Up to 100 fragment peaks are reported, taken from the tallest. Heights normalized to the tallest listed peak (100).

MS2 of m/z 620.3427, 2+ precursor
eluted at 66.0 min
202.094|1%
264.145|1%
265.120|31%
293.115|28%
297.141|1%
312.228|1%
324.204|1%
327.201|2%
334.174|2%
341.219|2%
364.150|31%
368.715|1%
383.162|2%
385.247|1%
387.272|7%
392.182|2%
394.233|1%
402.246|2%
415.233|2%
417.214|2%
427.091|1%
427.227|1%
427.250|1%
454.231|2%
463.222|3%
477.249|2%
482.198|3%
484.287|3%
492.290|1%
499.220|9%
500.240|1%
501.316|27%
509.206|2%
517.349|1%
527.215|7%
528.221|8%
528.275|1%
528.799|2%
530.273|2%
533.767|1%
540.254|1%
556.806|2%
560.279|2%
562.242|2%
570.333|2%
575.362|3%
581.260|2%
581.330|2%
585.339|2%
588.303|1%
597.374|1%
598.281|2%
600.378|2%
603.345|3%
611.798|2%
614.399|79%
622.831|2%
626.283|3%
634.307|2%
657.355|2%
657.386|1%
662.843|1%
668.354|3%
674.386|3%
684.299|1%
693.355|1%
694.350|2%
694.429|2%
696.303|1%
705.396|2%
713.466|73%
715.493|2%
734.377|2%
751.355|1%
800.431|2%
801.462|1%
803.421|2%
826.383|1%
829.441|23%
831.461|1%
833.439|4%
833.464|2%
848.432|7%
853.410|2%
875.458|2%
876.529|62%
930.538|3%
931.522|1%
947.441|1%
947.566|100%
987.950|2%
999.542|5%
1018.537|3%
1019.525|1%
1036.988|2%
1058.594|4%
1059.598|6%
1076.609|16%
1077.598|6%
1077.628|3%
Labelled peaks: 387.272 (y3 +IVR); 501.316 (y4 +N); 614.399 (y5 +L); 713.466 (y6 +V); 876.529 (y7 +Y); 947.566 (y8 +A); 1076.609 (y9 +E); 293.115 (b2 +YE); 364.150 (b3 +A); 527.215 (b4 +Y); 626.283 (b5 +V); 853.410 (b7 +LN); 484.287 (y4-17); 597.374 (y5-17); 930.538 (y8-17); 1058.594 (y9-18); 509.206 (b4-18); 265.120 (a2); 499.220 (a4); 327.201 (internal VLN); 334.174 (internal AYV); 341.219 (internal LNI); 463.222 (internal EAYV)
Best hit: YEAYVLNIVR, confident
Mods: none
Formula: C58H90N14O16
Calculated mass: 1238.6659 Da
Backbone bonds with an ion: 7 of 9
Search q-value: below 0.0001
Protein: Sodium/potassium-transporting ATPase subunit beta-1 (ATP1B1, P05026)
Protein positions: 98-107
Observed mass: 1238.671 Da
Specificity: one end was not made by the enzyme
Residues whose order the peaks leave open: I8-R10

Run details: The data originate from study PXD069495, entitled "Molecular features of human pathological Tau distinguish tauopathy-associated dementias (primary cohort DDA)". Species of origin: Homo sapiens. Pathological Tau was isolated from post-mortem brains of people with different tauopathies (Alzheimer disease, familial AD, chronic traumatic encephalopathy, corticobasal degeneration, Pick's disease, progressive supranuclear palsy, dementia with Lewy bodies) and healthy controls to map disease-specific post-translational modifications. This subset holds data-dependent acquisition runs of sarkosyl-insoluble Tau fractions from Alzheimer disease and chronic traumatic encephalopathy cases. Sample details: material: cerebral cortex; clinical group: chronic traumatic encephalopathy; extract: sarkosyl-insoluble fraction. The digesting enzyme was trypsin. The experiment used timsTOF Pro as its mass spectrometer.